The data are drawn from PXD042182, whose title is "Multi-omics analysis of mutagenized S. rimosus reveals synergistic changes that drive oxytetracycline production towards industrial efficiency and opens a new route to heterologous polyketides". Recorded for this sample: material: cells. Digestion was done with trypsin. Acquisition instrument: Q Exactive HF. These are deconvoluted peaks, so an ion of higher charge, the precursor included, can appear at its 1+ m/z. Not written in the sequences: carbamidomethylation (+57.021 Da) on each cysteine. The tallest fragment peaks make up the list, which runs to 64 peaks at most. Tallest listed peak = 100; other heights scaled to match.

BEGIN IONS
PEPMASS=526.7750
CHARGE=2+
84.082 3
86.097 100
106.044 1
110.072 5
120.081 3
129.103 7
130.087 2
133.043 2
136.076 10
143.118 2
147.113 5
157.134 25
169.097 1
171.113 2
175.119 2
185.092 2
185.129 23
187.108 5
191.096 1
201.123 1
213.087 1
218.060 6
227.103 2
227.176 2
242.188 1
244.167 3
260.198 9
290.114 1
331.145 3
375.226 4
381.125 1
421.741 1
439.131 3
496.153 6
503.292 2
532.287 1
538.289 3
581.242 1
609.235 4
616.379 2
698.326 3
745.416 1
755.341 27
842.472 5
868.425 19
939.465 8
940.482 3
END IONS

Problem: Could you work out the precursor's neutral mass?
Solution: Using (m/z − 1.00728) × 2, the mass is 1051.535 Da.

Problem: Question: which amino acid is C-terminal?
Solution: Lysine, symbol K.

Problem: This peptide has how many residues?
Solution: 9 amino acid residues.

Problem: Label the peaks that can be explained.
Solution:
  147.113 y1 +K
  260.198 y2 +L
  375.226 y3 +D
  538.289 y4 +Y
  698.326 y5 +C
  755.341 y6 +G
  868.425 y7 +I
  939.465 y8 +A
  185.129 b2 +IA
  129.103 y1-H2O
  130.087 y1-NH3
  242.188 y2-H2O
  157.134 a2
  143.118 int IG-CO
  171.113 int IG
  218.060 int GC
  331.145 int IGC
  381.125 int GCY
  439.131 int CYD
  496.153 int GCYD
  84.082 Imm-K-NH3
  86.097 Imm-L/I
  133.043 Imm-C(cam)
  136.076 Imm-Y

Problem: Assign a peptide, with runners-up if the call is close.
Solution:
#1 IAIGCYDLK (confident)

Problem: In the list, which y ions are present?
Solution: y1, y2, y3, y4, y5, y6, y7 and y8.

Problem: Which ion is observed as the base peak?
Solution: The ion Imm-L/I accounts for m/z 86.097: the immonium ion of leucine or isoleucine.